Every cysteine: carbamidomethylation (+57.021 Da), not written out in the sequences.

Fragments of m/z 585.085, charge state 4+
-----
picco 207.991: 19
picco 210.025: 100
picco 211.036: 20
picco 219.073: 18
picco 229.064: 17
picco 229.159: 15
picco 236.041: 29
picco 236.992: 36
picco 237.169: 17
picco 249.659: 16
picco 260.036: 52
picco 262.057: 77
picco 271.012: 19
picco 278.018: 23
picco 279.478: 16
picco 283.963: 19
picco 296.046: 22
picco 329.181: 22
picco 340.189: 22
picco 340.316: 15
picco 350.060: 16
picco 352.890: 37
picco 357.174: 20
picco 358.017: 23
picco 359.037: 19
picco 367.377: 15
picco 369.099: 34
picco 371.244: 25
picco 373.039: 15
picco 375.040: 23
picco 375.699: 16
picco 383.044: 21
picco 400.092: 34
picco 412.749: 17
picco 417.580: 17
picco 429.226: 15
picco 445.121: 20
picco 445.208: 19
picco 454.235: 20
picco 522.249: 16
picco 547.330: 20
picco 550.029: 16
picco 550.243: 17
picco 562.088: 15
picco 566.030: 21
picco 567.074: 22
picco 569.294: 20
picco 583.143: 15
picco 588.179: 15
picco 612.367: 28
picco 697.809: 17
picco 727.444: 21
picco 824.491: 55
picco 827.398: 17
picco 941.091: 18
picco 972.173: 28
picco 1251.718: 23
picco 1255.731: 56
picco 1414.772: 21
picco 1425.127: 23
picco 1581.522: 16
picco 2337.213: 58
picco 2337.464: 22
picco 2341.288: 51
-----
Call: ARDAKPIEVLGTYVPVPSPVTK, 0.60 / other, 0.40
Fragment matches:
mz,ion
824.491,y(8)
1251.718,b(12)
1414.772,b(13)
727.444,y(7)
547.330,b(10)²⁺
412.749,y(8)²⁺

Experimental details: Sample: Saccharomyces cerevisiae. The sample: material: mitochondria. Protein cleavage by trypsin. Spectra from impact II. Charge deconvolution was applied to those fragments whose charge was readable.